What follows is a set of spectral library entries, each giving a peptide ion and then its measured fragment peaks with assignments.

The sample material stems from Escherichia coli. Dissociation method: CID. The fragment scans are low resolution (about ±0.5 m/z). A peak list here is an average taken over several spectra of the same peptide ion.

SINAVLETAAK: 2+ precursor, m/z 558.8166
173.10 15 a2
201.00 13 b2
218.10 7 y2
289.10 7 y3
315.10 8 b3
368.10 11 b4-H2O
386.00 22 b4
390.20 19 y4
419.00 10
450.10 8
458.70 15 y9²⁺
459.30 7
467.00 27
468.20 11
471.20 8
484.60 10
485.10 30 b5
515.40 9 y10²⁺
519.20 43 y5
520.20 8 y5+i
541.10 14
549.60 37 precursor-H2O²⁺
580.00 13
598.20 13 b6
614.40 7 y6-H2O
632.40 100 y6
633.30 24 y6+i
645.40 10
707.00 8
727.30 10 b7
731.30 57 y7
732.40 16 y7+i
734.40 9
802.30 19 y8
803.30 8 y8+i
881.30 7 b9-H2O
899.20 10
916.30 99 y9
917.40 34 y9+i
970.30 7 b10
Probability: 0.99

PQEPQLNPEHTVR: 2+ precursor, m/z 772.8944
226.10 5 b2
337.10 6 b3-H2O
338.20 5
355.10 30 b3
356.20 4 b3+i
375.30 6 y3
453.30 4
512.30 19 y4
595.90 27 y10²⁺
642.50 5
651.40 49 y11-H2O²⁺
660.40 13 y11²⁺
666.10 4
693.20 15 b6
694.20 4 b6+i
715.60 11
729.40 6
738.30 81 y6
739.40 20 y6+i
743.00 4
746.40 4
754.60 6
755.50 63
764.00 44 precursor-H2O²⁺
765.00 14
790.30 9 b7-NH3
807.30 15 b7
808.30 4 b7+i
852.30 36 y7
853.30 10 y7+i
965.30 11 y8
966.40 5 y8+i
1033.20 6 b9
1170.30 7 b10
1190.40 100 y10
1191.40 43 y10+i
1319.40 12 y11
1320.50 7 y11+i
1370.30 9 b12
1371.30 4 b12+i
Probability: 0.99